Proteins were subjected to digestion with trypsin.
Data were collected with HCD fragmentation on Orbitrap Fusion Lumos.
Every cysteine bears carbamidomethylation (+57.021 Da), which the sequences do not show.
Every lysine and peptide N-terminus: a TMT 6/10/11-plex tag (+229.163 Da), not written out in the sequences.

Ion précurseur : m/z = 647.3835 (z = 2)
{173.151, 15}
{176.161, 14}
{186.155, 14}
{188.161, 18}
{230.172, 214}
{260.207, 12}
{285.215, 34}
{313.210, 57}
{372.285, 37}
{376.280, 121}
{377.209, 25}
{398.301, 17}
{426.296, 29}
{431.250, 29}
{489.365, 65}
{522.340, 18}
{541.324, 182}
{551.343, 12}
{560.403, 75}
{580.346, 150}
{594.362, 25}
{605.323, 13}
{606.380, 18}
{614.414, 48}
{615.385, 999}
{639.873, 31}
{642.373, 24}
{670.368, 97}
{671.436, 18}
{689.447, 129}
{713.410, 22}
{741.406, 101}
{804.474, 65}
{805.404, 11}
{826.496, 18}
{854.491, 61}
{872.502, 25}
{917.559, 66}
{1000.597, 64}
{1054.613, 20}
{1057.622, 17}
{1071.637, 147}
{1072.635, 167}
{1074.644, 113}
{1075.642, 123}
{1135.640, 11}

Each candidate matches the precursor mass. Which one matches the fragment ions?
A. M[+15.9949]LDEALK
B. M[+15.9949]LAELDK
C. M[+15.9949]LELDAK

The answer is A, M[+15.9949]LDEALK.

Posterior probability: 99%
Marked peaks:
precursor-CH4SO²⁺	615.385
intact tag	230.172
b3-CH4SO	541.324
y4	689.447
y1	376.280
b5-CH4SO	741.406
b4-CH4SO	670.368
y3	560.403
y6	917.559
y5	804.474
y2	489.365
b6-CH4SO	854.491
b2-CH4SO	426.296
b1	377.209
y4-H2O	671.436
b3	605.323
b5	805.404